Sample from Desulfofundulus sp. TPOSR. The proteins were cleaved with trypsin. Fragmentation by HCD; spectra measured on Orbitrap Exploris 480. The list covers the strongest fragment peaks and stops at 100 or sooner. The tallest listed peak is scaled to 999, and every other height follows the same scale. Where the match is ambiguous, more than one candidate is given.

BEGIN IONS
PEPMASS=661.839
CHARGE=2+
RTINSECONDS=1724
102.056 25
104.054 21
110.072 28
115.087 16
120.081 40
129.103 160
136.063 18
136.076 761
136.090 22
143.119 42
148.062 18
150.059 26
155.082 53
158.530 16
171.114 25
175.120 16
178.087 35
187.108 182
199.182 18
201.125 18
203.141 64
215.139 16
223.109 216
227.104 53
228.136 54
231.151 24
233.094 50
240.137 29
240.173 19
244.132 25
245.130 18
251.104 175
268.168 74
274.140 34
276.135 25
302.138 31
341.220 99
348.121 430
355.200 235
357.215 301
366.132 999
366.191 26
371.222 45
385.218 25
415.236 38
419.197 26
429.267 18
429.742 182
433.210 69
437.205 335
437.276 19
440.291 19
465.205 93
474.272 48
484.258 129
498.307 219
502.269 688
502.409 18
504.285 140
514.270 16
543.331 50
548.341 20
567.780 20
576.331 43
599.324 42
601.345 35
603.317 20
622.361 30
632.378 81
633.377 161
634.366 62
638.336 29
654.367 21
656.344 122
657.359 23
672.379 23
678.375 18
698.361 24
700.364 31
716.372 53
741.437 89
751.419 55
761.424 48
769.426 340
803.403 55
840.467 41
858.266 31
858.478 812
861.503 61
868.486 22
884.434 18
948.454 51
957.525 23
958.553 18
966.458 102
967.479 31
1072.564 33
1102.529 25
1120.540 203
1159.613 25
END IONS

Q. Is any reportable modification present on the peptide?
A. Nope.

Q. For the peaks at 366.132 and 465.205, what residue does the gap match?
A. Delta = 99.073; match: valine (V) (residue mass 99.068).

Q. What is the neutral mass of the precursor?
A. The value is 1321.663 Da, the product of (m/z − 1.00728) and 2.

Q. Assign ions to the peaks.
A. 366.132 = b(3), 858.478 = y(8), 136.076 = immonium Y, 502.269 = int(PEKF), 348.121 = b(3)-H2O, 437.205 = a(4), 357.215 = y(4), 355.200 = int(PEK), 223.109 = a(2), 1120.540 = b(10), 429.742 = y(8)++, 251.104 = b(2), 504.285 = y(5), 656.344 = int(PEKFPG), 966.458 = b(8), 465.205 = b(4), 632.378 = y(6), 268.168 = int(PGI), 203.141 = y(2), 227.104 = int(PE), 155.082 = int(PG), 948.454 = b(8)-H2O, 233.094 = b(2)-H2O, 761.424 = y(7), 143.119 = int(GI-CO), 599.324 = int(PEKFP), 840.467 = y(8)-H2O, 120.081 = immonium F, 415.236 = int(FPGI), 1072.564 = y(10), 302.138 = int(SDV), 102.056 = immonium E, 1102.529 = b(10)-H2O, 1159.613 = y(11), 171.114 = int(GI), 245.130 = int(FP)

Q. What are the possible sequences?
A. YSDVPEKFPGIA
Estimated confidence: firm

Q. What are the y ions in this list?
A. y2, y4, y5, y6, y7, y8, y10 and y11.

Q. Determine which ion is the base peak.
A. m/z 366.132 is labelled b(3), which refers to the first 3 residues (YSD), charge 1+.